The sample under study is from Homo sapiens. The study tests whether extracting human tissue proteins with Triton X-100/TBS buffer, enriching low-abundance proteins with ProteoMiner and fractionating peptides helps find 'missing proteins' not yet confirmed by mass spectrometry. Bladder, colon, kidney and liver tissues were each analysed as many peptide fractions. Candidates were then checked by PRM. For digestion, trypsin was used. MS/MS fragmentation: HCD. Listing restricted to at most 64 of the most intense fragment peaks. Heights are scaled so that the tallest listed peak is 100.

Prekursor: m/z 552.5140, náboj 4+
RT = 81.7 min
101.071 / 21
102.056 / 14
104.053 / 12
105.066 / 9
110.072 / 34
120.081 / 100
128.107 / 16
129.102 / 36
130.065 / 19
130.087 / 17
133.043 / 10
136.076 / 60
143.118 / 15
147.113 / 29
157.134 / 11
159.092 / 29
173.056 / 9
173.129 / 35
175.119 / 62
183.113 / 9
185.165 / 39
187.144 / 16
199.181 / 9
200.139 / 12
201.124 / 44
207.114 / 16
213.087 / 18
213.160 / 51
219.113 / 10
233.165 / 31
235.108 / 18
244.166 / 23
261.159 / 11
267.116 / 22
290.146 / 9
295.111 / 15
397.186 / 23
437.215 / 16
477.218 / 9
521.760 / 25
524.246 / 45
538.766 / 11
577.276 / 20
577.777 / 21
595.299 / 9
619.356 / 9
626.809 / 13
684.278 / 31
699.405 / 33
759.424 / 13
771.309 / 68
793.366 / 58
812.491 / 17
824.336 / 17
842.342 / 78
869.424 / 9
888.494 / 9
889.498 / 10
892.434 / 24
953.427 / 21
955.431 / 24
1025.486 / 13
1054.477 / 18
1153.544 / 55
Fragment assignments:
m/z 101.071: imm(Q)
m/z 102.056: imm(E)
m/z 110.072: imm(H)
m/z 120.081: imm(F)
m/z 133.043: imm(C(cam))
m/z 159.092: imm(W)
m/z 173.129: a2+
m/z 175.119: y1+
m/z 183.113: b2-H2O+
m/z 185.165: int VL-CO
m/z 201.124: b2+
m/z 207.114: int SF-CO
m/z 213.160: int VL
m/z 219.113: y3++
m/z 235.108: int SF
m/z 290.146: y2+
m/z 437.215: y3+
m/z 524.246: y4+
m/z 577.276: b10++
m/z 577.777: b10++ iso1
m/z 595.299: b5+
m/z 626.809: b11++
m/z 684.278: y5+
m/z 771.309: y6+
m/z 824.336: y7-H2O+
m/z 842.342: y7+
m/z 955.431: y8+
m/z 1025.486: b9+
m/z 1153.544: b10+
Peptide: VTWAHPEFGQVLASC[+57.0215]SFDR (prob. 99%)
Formula: C99H143N27O29S | Calculated monoisotopic mass: 2206.0266 Da | Error: +0.1 ppm | Bond coverage: 12 of 18 | Protein: Nucleoporin SEH1 (SEH1L, Q96EE3) | Organism: Homo sapiens | Neutral mass: 2206.027 Da | Order not shown by the fragments: V1-T2, W3-H5, P6-G9